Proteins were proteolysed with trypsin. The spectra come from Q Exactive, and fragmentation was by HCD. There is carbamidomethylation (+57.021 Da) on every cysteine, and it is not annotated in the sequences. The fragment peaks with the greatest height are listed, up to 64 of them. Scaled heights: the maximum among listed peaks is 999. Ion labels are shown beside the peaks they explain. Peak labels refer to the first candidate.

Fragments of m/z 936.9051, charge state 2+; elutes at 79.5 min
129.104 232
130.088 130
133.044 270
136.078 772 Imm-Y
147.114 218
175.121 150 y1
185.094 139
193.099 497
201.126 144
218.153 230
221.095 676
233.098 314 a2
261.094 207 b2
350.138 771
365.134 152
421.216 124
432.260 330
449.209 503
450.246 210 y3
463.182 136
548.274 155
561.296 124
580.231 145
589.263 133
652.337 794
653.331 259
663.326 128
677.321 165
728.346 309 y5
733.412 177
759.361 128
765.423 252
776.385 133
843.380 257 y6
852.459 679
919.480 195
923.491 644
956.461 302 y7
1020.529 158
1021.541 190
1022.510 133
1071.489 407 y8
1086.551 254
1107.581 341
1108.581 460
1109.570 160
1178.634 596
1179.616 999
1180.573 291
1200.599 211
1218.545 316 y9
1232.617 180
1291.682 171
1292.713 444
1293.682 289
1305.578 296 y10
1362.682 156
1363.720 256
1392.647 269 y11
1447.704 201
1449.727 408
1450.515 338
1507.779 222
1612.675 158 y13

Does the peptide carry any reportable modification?
The answer is no.

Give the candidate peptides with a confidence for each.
{"EMYGSSFDLDYDFQR": "confident"}

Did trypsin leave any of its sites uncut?
Missed cleavages: none.